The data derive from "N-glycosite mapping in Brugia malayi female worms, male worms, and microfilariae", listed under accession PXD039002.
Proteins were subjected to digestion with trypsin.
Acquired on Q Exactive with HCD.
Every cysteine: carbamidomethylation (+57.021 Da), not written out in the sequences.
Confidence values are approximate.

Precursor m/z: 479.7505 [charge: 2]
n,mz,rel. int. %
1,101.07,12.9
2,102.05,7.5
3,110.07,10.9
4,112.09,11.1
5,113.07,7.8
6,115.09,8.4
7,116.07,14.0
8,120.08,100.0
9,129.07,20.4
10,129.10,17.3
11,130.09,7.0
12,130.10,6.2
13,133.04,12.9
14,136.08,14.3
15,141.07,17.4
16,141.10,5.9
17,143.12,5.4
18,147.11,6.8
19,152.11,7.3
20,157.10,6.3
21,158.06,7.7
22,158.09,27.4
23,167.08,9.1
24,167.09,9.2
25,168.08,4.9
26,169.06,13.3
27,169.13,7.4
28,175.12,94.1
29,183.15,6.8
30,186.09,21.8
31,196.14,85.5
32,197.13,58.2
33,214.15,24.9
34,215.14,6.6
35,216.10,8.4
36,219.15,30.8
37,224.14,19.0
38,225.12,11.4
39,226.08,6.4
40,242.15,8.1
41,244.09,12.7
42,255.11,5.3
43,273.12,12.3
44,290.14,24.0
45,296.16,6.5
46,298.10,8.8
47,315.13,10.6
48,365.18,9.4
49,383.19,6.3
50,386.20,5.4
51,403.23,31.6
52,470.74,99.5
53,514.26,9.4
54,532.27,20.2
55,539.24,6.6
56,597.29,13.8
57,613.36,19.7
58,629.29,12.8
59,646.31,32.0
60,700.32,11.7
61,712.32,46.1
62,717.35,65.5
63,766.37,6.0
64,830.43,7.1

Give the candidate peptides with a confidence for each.
QLANELDR
Certainty: confident

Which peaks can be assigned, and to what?
175.12 → y1
290.14 → y2
403.23 → y3
532.27 → y4
646.31 → y5
717.35 → y6
830.43 → y7
242.15 → b2
158.09 → y1-NH3
273.12 → y2-NH3
386.20 → y3-NH3
514.26 → y4-H2O
629.29 → y5-NH3
700.32 → y6-NH3
224.14 → b2-H2O
225.12 → b2-NH3
296.16 → b3-NH3
539.24 → b5-NH3
766.37 → b7-H2O
101.07 → a1
214.15 → a2
470.74 → precursor-H2O++
186.09 → int AN
216.10 → int NE-CO
226.08 → int NE-H2O
244.09 → int NE
315.13 → int ANE
102.05 → immonium E
112.09 → immonium R-NH3

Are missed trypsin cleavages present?
The peptide contains none.